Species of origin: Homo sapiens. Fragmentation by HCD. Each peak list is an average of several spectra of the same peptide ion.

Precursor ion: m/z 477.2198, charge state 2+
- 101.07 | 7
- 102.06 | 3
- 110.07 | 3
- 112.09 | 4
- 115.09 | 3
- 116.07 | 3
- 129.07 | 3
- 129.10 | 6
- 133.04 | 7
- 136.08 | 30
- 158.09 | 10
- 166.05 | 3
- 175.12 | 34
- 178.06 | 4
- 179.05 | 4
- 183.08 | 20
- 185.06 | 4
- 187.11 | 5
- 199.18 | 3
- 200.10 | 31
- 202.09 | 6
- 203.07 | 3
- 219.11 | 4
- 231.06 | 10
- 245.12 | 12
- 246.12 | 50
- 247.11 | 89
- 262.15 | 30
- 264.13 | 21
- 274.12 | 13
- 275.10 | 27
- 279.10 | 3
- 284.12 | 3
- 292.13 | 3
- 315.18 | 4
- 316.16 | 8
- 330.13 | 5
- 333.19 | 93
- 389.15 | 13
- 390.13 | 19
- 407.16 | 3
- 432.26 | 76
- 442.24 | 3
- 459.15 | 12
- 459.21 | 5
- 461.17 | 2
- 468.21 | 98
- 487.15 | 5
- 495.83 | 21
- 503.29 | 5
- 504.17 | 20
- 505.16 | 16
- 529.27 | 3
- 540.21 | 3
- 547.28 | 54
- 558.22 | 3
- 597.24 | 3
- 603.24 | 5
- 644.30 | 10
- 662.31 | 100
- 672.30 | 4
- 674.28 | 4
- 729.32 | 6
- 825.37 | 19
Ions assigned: 175.12: y1; 262.15: y2; 333.19: y3; 432.26: y4; 547.28: y5; 662.31: y6; 825.37: y7; 292.13: b2; 407.16: b3; 158.09: y1-NH3; 245.12: y2-NH3; 315.18: y3-H2O; 316.16: y3-NH3; 529.27: y5-H2O; 644.30: y6-H2O; 274.12: b2-H2O; 275.10: b2-NH3; 389.15: b3-H2O; 390.13: b3-NH3; 504.17: b4-H2O; 505.16: b4-NH3; 603.24: b5-H2O; 674.28: b6-H2O; 101.07: a1; 264.13: a2; 468.21: p-H2O 2+; 203.07: int. DD-CO; 231.06: int. DD; 279.10: int. YD; 330.13: int. DDV; 112.09: Imm-R-NH3; 136.08: Imm-Y
Peptide: QYDDVASR, almost certain
Modified residues: none
Molecular formula: C39H60N12O16
Intensity explained: 70%
Cleavages seen: 7 of 7
Order not shown by the fragments: none